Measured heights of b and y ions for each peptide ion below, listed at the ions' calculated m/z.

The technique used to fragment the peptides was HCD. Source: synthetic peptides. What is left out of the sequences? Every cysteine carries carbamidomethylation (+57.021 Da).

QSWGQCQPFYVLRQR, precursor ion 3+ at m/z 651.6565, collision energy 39
> 776.396;100 <y12^2>
> 539.811;76 <y8^2>
> 683.856;56 <y10^2>
> 869.436;48 <y13^2>
> 175.119;33 <y1>
> 747.885;19 <y11^2>
> 1078.616;18 <y8>
> 603.841;15 <y9^2>
> 912.952;15 <y14^2>
> 303.178;14 <y2>
> 216.098;13 <b2>
> 417.751;8 <y6^2>
> 671.431;5 <y5>
> 834.494;5 <y6>
> 491.285;4 <y7^2>
> 572.363;4 <y4>
> 981.563;4 <y7>
> 459.279;2 <y3>
> 336.219;1 <y5^2>
> 402.177;1 <b3>
> 459.199;1 <b4>

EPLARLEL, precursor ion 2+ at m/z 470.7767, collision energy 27
> 601.367;100 <y5>
> 714.451;83 <y6>
> 132.102;65 <y1>
> 530.330;53 <y4>
> 406.255;31 <y7^2>
> 357.729;12 <y6^2>
> 261.145;5 <y2>
> 340.708;3 <b6^2>
> 374.229;3 <y3>
> 227.103;2 <b2>
> 680.409;2 <b6>
> 809.452;2 <b7>
> 811.504;2 <y7>

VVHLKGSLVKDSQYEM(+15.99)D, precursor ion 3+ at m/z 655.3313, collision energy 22
> 199.144;100 <b2>
> 842.457;100 <b15^2>
> 1243.551;91 <y10>
> 134.045;85 <y1>
> 281.080;74 <y2>
> 777.936;45 <b14^2>
> 903.304;42 <y7>
> 531.345;33 <b10^2>
> 1061.683;31 <b10>
> 696.404;29 <b13^2>
> 577.382;25 <b5>
> 336.203;24 <b3>
> 788.277;23 <y6>
> 933.588;22 <b9>
> 1031.399;17 <y8>
> 410.123;16 <y3>
> 883.425;16 <y15^2>
> 573.186;15 <y4>
> 701.245;15 <y5>
> 449.287;14 <b4>
> 915.975;14 <b16^2>
> 634.404;13 <b6>
> 1130.467;13 <y9>
> 467.298;11 <b9^2>
> 1176.710;8 <b11>
> 632.375;7 <b12^2>
> 417.763;5 <b8^2>
> 814.895;4 <y14^2>

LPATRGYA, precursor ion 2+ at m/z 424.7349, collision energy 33
> 638.326;100 <y6>
> 368.193;84 <y7^2>
> 735.378;60 <y7>
> 567.289;37 <y5>
> 211.144;4 <b2>
> 466.241;3 <y4>

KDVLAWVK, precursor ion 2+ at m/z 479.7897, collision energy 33
> 830.477;100 <y7>
> 147.113;94 <y1>
> 503.298;55 <y4>
> 246.181;52 <y2>
> 715.450;52 <y6>
> 432.261;50 <y3>
> 616.382;48 <y5>
> 713.398;36 <b6>
> 527.319;34 <b5>
> 244.129;28 <b2>
> 343.198;20 <b3>
> 456.282;12 <b4>
> 812.466;11 <b7>

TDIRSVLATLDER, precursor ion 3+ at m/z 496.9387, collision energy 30
> 304.162;100 <y2>
> 672.367;94 <b6>
> 633.320;90 <y5>
> 704.357;81 <y6>
> 419.188;71 <y3>
> 532.273;69 <y4>
> 785.452;43 <b7>
> 856.489;31 <b8>
> 636.867;30 <y11^2>
> 817.441;19 <y7>
> 694.381;18 <y12^2>
> 175.119;17 <y1>
> 217.082;16 <b2>
> 573.299;11 <b5>
> 336.687;10 <b6^2>
> 317.164;9 <y5^2>
> 957.536;9 <b9>
> 486.267;6 <b4>
> 580.325;6 <y10^2>
> 330.166;5 <b3>

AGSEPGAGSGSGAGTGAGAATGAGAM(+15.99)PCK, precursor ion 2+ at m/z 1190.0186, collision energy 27
> 1017.952;100 <y25^2>
> 404.196;27 <y3>
> 679.290;11 <y6>
> 1393.620;11 <y16>
> 570.252;10 <b7>
> 807.349;10 <y8>
> 908.396;9 <y9>
> 1107.492;9 <y12>
> 979.434;8 <y10>
> 1235.551;8 <y14>
> 714.305;6 <b9>
> 1809.785;6 <y22>
> 551.232;5 <y4>
> 627.273;5 <b8>
> 858.359;5 <b11>
> 1521.678;5 <y18>
> 1665.732;5 <y20>
> 1050.471;4 <y11>
> 1144.487;4 <b15>
> 1272.545;4 <b17>
> 1400.604;4 <b19>
> 750.327;3 <y7>
> 771.327;3 <b10>
> 915.380;3 <b12>
> 1082.473;3 <y26^2>
> 1178.529;3 <y13>
> 1336.598;3 <y15>
> 1471.641;3 <b20>
> 345.140;2 <b4>
> 499.215;2 <b6>
> 622.269;2 <y5>
> 969.426;2 <y24^2>
> 1125.989;2 <y27^2>
> 1329.567;2 <b18>
> 1464.657;2 <y17>
> 1608.710;2 <y19>
> 1700.747;2 <b23>
> 1752.764;2 <y21>
> 1975.841;2 <b26>
> 307.143;1 <y2>
> 905.396;1 <y22^2>
> 940.915;1 <y23^2>
> 1201.508;1 <b16>
> 1572.688;1 <b21>

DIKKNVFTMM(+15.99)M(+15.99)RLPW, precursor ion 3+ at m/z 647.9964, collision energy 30
> 302.150;100 <y2>
> 205.097;32 <y1>
> 820.920;28 <b13^2>
> 865.406;20 <y6>
> 718.370;13 <y5>
> 229.118;11 <b2>
> 764.378;11 <b12^2>
> 996.446;11 <y7>
> 571.335;9 <y4>
> 698.420;9 <b6>
> 1097.494;9 <y8>
> 599.351;8 <b5>
> 857.435;8 <y13^2>
> 498.727;7 <y7^2>
> 845.488;6 <b7>
> 415.234;5 <y3>
> 433.207;4 <y6^2>
> 473.771;4 <b8^2>
> 539.292;4 <b9^2>
> 946.536;4 <b8>
> 423.248;3 <b7^2>
> 485.308;3 <b4>
> 349.713;2 <b6^2>

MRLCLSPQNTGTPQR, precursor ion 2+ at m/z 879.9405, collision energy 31
> 858.432;100 <b7>
> 175.119;67 <y1>
> 998.501;67 <y9>
> 1359.651;67 <b12>
> 400.230;33 <y3>
> 1085.533;33 <y10>

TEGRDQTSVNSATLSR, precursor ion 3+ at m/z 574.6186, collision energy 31
> 748.395;100 <y7>
> 634.352;54 <y6>
> 476.283;48 <y4>
> 547.320;37 <y5>
> 746.379;35 <y14^2>
> 875.385;34 <b8>
> 974.454;20 <b9>
> 175.119;18 <y1>
> 847.463;16 <y8>
> 231.098;13 <b2>
> 375.235;13 <y3>
> 687.306;13 <b6>
> 788.353;10 <b7>
> 262.151;9 <y2>
> 934.495;8 <y9>
> 438.196;6 <b8^2>
> 810.900;6 <y15^2>
> 394.680;5 <b7^2>
> 559.247;5 <b5>
> 544.752;4 <b10^2>
> 588.268;4 <b11^2>
> 1088.497;4 <b10>
> 344.156;3 <b6^2>
> 444.220;1 <b4>
> 487.731;1 <b9^2>

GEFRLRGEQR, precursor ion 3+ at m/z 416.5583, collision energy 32
> 303.178;100 <y2>
> 379.717;69 <y6^2>
> 473.249;59 <b8^2>
> 380.217;55 <b6^2>
> 187.071;48 <b2>
> 489.242;48 <y4>
> 175.119;45 <y1>
> 323.175;21 <y5^2>
> 537.278;21 <b9^2>
> 490.241;17 <b4>
> 432.220;10 <y3>
> 408.727;7 <b7^2>
> 245.624;3 <b4^2>

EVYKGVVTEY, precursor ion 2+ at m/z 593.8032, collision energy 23
> 182.081;100 <y1>
> 1005.525;44 <b9>
> 412.171;36 <y3>
> 775.435;33 <b7>
> 958.488;26 <y8>
> 876.483;24 <b8>
> 311.124;22 <y2>
> 229.118;15 <b2>
> 503.266;14 <b9^2>
> 676.366;13 <b6>
> 511.240;11 <y4>
> 795.425;5 <y7>
> 438.745;3 <b8^2>
> 667.330;3 <y6>
> 392.182;2 <b3>
> 479.748;2 <y8^2>
> 520.277;2 <b4>
> 577.298;2 <b5>

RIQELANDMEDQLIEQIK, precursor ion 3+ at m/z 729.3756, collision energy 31
> 940.485;100 <b8>
> 630.382;68 <y5>
> 517.298;58 <y4>
> 640.378;58 <b5>
> 711.415;55 <b6>
> 743.466;40 <y6>
> 147.113;38 <y1>
> 527.294;38 <b4>
> 986.552;33 <y8>
> 470.746;29 <b8^2>
> 1115.594;27 <y9>
> 1071.525;24 <b9>
> 825.458;23 <b7>
> 260.197;21 <y2>
> 388.255;17 <y3>
> 398.251;16 <b3>
> 778.872;16 <b13^2>
> 871.525;14 <y7>
> 1200.568;14 <b10>
> 1315.595;13 <b11>
> 722.330;9 <b12^2>
> 1443.653;9 <b12>
> 658.301;7 <b11^2>
> 270.192;6 <b2>
> 356.211;6 <b6^2>
> 600.788;6 <b10^2>
> 320.692;5 <b5^2>
> 536.266;4 <b9^2>
> 1246.635;4 <y10>
> 1556.737;4 <b13>
> 372.237;3 <y6^2>
> 413.233;3 <b7^2>
> 835.414;2 <b14^2>
> 899.936;2 <b15^2>
> 963.965;2 <b16^2>
> 1361.662;2 <y11>
> 1669.821;2 <b14>